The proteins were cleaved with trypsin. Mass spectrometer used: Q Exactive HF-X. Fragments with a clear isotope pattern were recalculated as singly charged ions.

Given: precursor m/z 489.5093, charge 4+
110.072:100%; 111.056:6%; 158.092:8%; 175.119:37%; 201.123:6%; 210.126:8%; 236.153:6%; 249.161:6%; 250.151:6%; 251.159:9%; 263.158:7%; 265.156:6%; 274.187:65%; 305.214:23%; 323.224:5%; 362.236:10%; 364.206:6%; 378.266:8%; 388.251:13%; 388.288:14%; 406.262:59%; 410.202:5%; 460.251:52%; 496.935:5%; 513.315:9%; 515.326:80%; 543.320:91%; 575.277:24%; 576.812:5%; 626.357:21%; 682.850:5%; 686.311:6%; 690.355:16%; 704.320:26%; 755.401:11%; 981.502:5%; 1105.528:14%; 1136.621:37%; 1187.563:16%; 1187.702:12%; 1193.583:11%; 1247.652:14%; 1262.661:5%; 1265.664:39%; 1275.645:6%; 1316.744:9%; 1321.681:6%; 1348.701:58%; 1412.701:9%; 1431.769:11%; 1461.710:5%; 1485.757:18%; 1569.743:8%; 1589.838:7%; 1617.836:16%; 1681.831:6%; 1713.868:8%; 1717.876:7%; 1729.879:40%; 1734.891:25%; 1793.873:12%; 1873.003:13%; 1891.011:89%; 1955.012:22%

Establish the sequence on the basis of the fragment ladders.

Taking the precursor at m/z 489.5093 with its charge of 4+, we get a neutral mass of 1954.008 Da.

y ions read from the C-terminal end; the starting point is water plus a proton (19.018):
y1 175.119: +156.101 = R
y2 274.187: +99.068 = V
y 460.251: +186.064 = a mass that would fit W, or A + D, or E + G
y 575.277: +115.026 = D
y 704.320: +129.043 = E
y 1136.621: +432.301 = K(+304.21)
y 1265.664: +129.043 = E
y 1412.701: +147.037 = M(+15.99)
End of the y ladder to MH+: 542.31 = a mass that would fit H + T, after taking off the terminal +304.21

From the N-terminus, the b series, with one proton (1.007) as its origin:
b1 406.262: +405.255 = T with the terminal +304.21
b2 543.320: +137.058 = H
b3 690.355: +147.035 = M(+15.99)
b 1681.831: +991.476 = a stretch of undetermined residues
From: last b ion; to: whole peptide (MH+ - H2O); difference: 255.17 = a mass that would fit R + V

That gives [TMTpro]-THM[Oxidation]EK[TMTpro]ED[gap 186.064]VR; these steps do not settle the rest.

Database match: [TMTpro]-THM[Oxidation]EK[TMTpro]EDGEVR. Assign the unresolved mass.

186.064 Da is GE, whose residues add up to 186.064.
Peptide mass: 1954.008 Da (calculated).

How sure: 99%
Labelled peaks: {"imm H": 110.072, "b2": 543.320, "a2": 515.326, "y2": 274.187, "b1": 406.262, "y9-64": 1348.701, "y4": 460.251, "y8": 1265.664, "y1": 175.119, "y7": 1136.621, "y6": 704.320, "y5": 575.277, "tag ion": 305.214, "precursor": 1955.012, "b5^2+": 626.357, "y10-64": 1485.757, "b3": 690.355, "b9-64": 1617.836, "y8-18": 1247.652, "b5-64": 1187.702, "b4-64": 755.401, "b7-64": 1431.769, "b6-64": 1316.744, "y9": 1412.701, "a1": 378.266, "y1-17": 158.092, "b2-18^2+": 263.158, "b9": 1681.831, "y6-18": 686.311, "b4^2+": 410.202}